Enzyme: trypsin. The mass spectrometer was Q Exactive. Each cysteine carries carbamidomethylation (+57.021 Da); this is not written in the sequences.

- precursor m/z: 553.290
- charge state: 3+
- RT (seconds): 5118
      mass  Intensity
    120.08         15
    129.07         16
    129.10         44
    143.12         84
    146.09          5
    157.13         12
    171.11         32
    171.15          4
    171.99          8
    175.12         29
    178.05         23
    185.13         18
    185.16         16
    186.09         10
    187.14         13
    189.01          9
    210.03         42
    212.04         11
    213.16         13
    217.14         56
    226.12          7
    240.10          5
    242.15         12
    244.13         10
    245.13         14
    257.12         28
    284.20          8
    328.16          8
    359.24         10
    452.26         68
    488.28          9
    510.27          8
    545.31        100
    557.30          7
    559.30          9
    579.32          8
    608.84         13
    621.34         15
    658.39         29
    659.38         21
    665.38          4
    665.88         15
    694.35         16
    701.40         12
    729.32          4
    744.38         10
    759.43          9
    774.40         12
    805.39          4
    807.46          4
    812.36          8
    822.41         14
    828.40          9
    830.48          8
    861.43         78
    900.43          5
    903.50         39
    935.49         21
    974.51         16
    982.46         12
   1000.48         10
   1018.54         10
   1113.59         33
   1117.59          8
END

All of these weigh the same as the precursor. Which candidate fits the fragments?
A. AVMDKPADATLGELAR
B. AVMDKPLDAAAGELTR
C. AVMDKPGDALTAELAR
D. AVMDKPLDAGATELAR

Answer: A

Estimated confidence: confident
Labelled peaks:
mz,ion
545.31,y5
143.12,a2
1113.59,y11
171.11,b2
658.39,y6
175.12,y1
621.34,y12(2+)
982.46,b10-18
744.38,y14(2+)
359.24,y3
1000.48,b10
488.28,y4
759.43,y7
828.40,b8
830.48,y8
557.30,y11(2+)